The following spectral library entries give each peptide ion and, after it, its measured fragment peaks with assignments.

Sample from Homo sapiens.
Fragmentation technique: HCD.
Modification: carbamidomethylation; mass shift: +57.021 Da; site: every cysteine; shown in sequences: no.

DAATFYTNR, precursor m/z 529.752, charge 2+
m/z:700.343 RelativeIntensity:100.0 annotation:y5, m/z:801.389 RelativeIntensity:84.0 annotation:y6, m/z:553.275 RelativeIntensity:81.7 annotation:y4, m/z:187.072 RelativeIntensity:76.6 annotation:b2, m/z:520.744 RelativeIntensity:48.6 annotation:precursor-H2O 2+,
m/z:872.428 RelativeIntensity:41.1 annotation:y7, m/z:258.110 RelativeIntensity:40.9 annotation:b3, m/z:159.077 RelativeIntensity:34.8 annotation:a2, m/z:359.157 RelativeIntensity:24.1 annotation:b4, m/z:390.210 RelativeIntensity:21.7 annotation:y3,
m/z:341.146 RelativeIntensity:17.9 annotation:b4-H2O, m/z:427.711 RelativeIntensity:16.9 annotation:y7-H2O 2+, m/z:488.214 RelativeIntensity:11.9 annotation:b5-H2O, m/z:496.995 RelativeIntensity:11.2, m/z:415.255 RelativeIntensity:11.0,
m/z:173.093 RelativeIntensity:9.5 annotation:int(AT), m/z:213.088 RelativeIntensity:9.1, m/z:454.983 RelativeIntensity:8.9, m/z:175.120 RelativeIntensity:7.1 annotation:y1, m/z:398.382 RelativeIntensity:6.6,
m/z:463.232 RelativeIntensity:4.1 annotation:y8-H2O 2+, m/z:573.340 RelativeIntensity:3.8, m/z:511.740 RelativeIntensity:3.8, m/z:854.423 RelativeIntensity:3.8 annotation:y7-H2O, m/z:436.722 RelativeIntensity:3.6 annotation:y7 2+,
m/z:350.675 RelativeIntensity:3.3 annotation:y5 2+, m/z:120.082 RelativeIntensity:3.3 annotation:F immonium, m/z:401.199 RelativeIntensity:3.3 annotation:y6 2+, m/z:249.123 RelativeIntensity:3.1 annotation:int(TF), m/z:630.309 RelativeIntensity:3.1,
m/z:284.010 RelativeIntensity:3.1, m/z:512.235 RelativeIntensity:2.9, m/z:411.251 RelativeIntensity:2.8, m/z:289.162 RelativeIntensity:2.8 annotation:y2, m/z:870.577 RelativeIntensity:2.7,
m/z:145.098 RelativeIntensity:2.6 annotation:int(AT-CO), m/z:302.149 RelativeIntensity:2.6, m/z:141.066 RelativeIntensity:2.2, m/z:548.777 RelativeIntensity:2.2, m/z:539.006 RelativeIntensity:2.2,
m/z:228.098 RelativeIntensity:2.2, m/z:799.326 RelativeIntensity:2.1, m/z:136.077 RelativeIntensity:2.0 annotation:Y immonium, m/z:461.212 RelativeIntensity:2.0, m/z:468.105 RelativeIntensity:1.9,
m/z:382.822 RelativeIntensity:1.8, m/z:274.015 RelativeIntensity:1.6, m/z:209.675 RelativeIntensity:1.6, m/z:129.103 RelativeIntensity:1.3, m/z:128.416 RelativeIntensity:1.2,
m/z:114.056 RelativeIntensity:1.2
Match probability: 99%

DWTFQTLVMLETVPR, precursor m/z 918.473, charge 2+
m/z:120.081 RelativeIntensity:100.0 annotation:F immonium, m/z:129.102 RelativeIntensity:78.8, m/z:845.456 RelativeIntensity:77.6 annotation:y7, m/z:944.526 RelativeIntensity:74.3 annotation:y8, m/z:1158.657 RelativeIntensity:59.4 annotation:y10,
m/z:130.065 RelativeIntensity:52.3, m/z:272.172 RelativeIntensity:50.2 annotation:y2, m/z:136.076 RelativeIntensity:48.1, m/z:1057.610 RelativeIntensity:45.0 annotation:y9, m/z:302.114 RelativeIntensity:44.1 annotation:b2,
m/z:110.072 RelativeIntensity:41.0, m/z:274.119 RelativeIntensity:40.3 annotation:a2, m/z:1286.713 RelativeIntensity:37.6 annotation:y11, m/z:385.151 RelativeIntensity:30.3 annotation:b3-H2O, m/z:472.288 RelativeIntensity:29.1 annotation:y4,
m/z:714.417 RelativeIntensity:27.2 annotation:y6, m/z:601.332 RelativeIntensity:25.7 annotation:y5, m/z:268.093 RelativeIntensity:25.4, m/z:159.092 RelativeIntensity:24.9 annotation:W immonium, m/z:255.145 RelativeIntensity:24.1 annotation:y2-NH3,
m/z:221.129 RelativeIntensity:21.8 annotation:int(TF-CO), m/z:403.162 RelativeIntensity:20.1 annotation:b3, m/z:101.071 RelativeIntensity:19.1 annotation:Q immonium, m/z:249.124 RelativeIntensity:16.2 annotation:int(TF), m/z:286.104 RelativeIntensity:15.8,
m/z:212.103 RelativeIntensity:15.2 annotation:int(QT-H2O), m/z:175.119 RelativeIntensity:14.7 annotation:y1, m/z:284.103 RelativeIntensity:14.6 annotation:b2-H2O, m/z:102.055 RelativeIntensity:14.2 annotation:E immonium, m/z:132.081 RelativeIntensity:13.9,
m/z:1433.784 RelativeIntensity:13.5 annotation:y12, m/z:371.241 RelativeIntensity:13.4 annotation:y3, m/z:201.124 RelativeIntensity:12.1 annotation:int(TV), m/z:213.087 RelativeIntensity:12.1, m/z:183.149 RelativeIntensity:11.8,
m/z:276.135 RelativeIntensity:11.7 annotation:int(FQ), m/z:115.087 RelativeIntensity:11.5, m/z:240.134 RelativeIntensity:11.5, m/z:1269.694 RelativeIntensity:11.4 annotation:y11-NH3, m/z:138.055 RelativeIntensity:10.8,
m/z:377.182 RelativeIntensity:10.6 annotation:int(TFQ), m/z:226.119 RelativeIntensity:10.0, m/z:230.113 RelativeIntensity:9.8 annotation:int(QT), m/z:359.172 RelativeIntensity:9.5 annotation:int(TFQ-H2O), m/z:1268.707 RelativeIntensity:9.2 annotation:y11-H2O,
m/z:187.087 RelativeIntensity:9.1, m/z:104.053 RelativeIntensity:9.0 annotation:M immonium, m/z:215.139 RelativeIntensity:8.9 annotation:int(TL), m/z:143.045 RelativeIntensity:8.7, m/z:155.082 RelativeIntensity:8.4,
m/z:532.220 RelativeIntensity:8.4 annotation:b4-H2O, m/z:103.055 RelativeIntensity:8.3, m/z:129.066 RelativeIntensity:8.1, m/z:227.103 RelativeIntensity:8.0, m/z:165.102 RelativeIntensity:7.7,
m/z:556.280 RelativeIntensity:7.7, m/z:425.240 RelativeIntensity:7.6, m/z:185.093 RelativeIntensity:7.6, m/z:143.118 RelativeIntensity:7.4, m/z:169.134 RelativeIntensity:7.4 annotation:int(VP-CO),
m/z:199.108 RelativeIntensity:7.3, m/z:197.129 RelativeIntensity:7.3 annotation:int(VP), m/z:243.134 RelativeIntensity:7.3 annotation:int(LE), m/z:169.097 RelativeIntensity:7.1
Match probability: 99%

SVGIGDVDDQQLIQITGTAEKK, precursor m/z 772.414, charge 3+
m/z:159.113 RelativeIntensity:100.0 annotation:a2, m/z:980.008 RelativeIntensity:68.7 annotation:y18 2+, m/z:975.547 RelativeIntensity:58.4 annotation:y9, m/z:244.130 RelativeIntensity:56.4 annotation:b3, m/z:811.416 RelativeIntensity:47.8,
m/z:861.437 RelativeIntensity:44.5, m/z:159.092 RelativeIntensity:43.6, m/z:1088.632 RelativeIntensity:40.7 annotation:y10, m/z:187.108 RelativeIntensity:40.4 annotation:b2, m/z:734.407 RelativeIntensity:39.4 annotation:y7,
m/z:706.346 RelativeIntensity:34.4, m/z:1065.058 RelativeIntensity:33.0 annotation:y20 2+, m/z:171.113 RelativeIntensity:30.2 annotation:int(GI), m/z:847.492 RelativeIntensity:26.8 annotation:y8, m/z:272.172 RelativeIntensity:26.4,
m/z:1201.726 RelativeIntensity:25.2 annotation:y11, m/z:183.150 RelativeIntensity:24.1, m/z:175.120 RelativeIntensity:23.3, m/z:613.313 RelativeIntensity:22.7, m/z:1225.614 RelativeIntensity:22.4,
m/z:862.422 RelativeIntensity:22.4, m/z:201.124 RelativeIntensity:20.1, m/z:633.363 RelativeIntensity:19.0 annotation:y6, m/z:958.527 RelativeIntensity:18.6 annotation:y9-NH3, m/z:329.219 RelativeIntensity:18.3,
m/z:893.986 RelativeIntensity:17.6 annotation:y16 2+, m/z:861.783 RelativeIntensity:17.0, m/z:885.129 RelativeIntensity:16.7, m/z:1018.502 RelativeIntensity:16.4, m/z:210.026 RelativeIntensity:16.1,
m/z:763.382 RelativeIntensity:16.0, m/z:670.828 RelativeIntensity:15.7, m/z:275.208 RelativeIntensity:15.2 annotation:y2, m/z:409.233 RelativeIntensity:15.0, m/z:662.326 RelativeIntensity:14.5,
m/z:861.118 RelativeIntensity:13.9, m/z:727.414 RelativeIntensity:13.7, m/z:968.483 RelativeIntensity:13.6, m/z:233.165 RelativeIntensity:13.5, m/z:687.349 RelativeIntensity:13.3,
m/z:659.377 RelativeIntensity:13.1, m/z:1291.659 RelativeIntensity:13.0, m/z:1340.642 RelativeIntensity:12.9, m/z:871.385 RelativeIntensity:12.8, m/z:844.460 RelativeIntensity:12.7 annotation:y15 2+,
m/z:671.339 RelativeIntensity:12.6, m/z:988.520 RelativeIntensity:12.4, m/z:670.355 RelativeIntensity:12.0, m/z:951.492 RelativeIntensity:12.0 annotation:y17 2+, m/z:848.508 RelativeIntensity:11.9,
m/z:1329.773 RelativeIntensity:11.5 annotation:y12, m/z:261.160 RelativeIntensity:11.2, m/z:211.145 RelativeIntensity:11.1, m/z:1411.686 RelativeIntensity:10.8, m/z:267.116 RelativeIntensity:10.8,
m/z:746.380 RelativeIntensity:10.7, m/z:226.119 RelativeIntensity:10.6 annotation:b3-H2O, m/z:213.087 RelativeIntensity:10.6, m/z:1144.546 RelativeIntensity:10.4, m/z:974.484 RelativeIntensity:10.4,
m/z:199.108 RelativeIntensity:10.0, m/z:244.166 RelativeIntensity:10.0, m/z:523.289 RelativeIntensity:10.0, m/z:833.416 RelativeIntensity:9.8
Match probability: 90%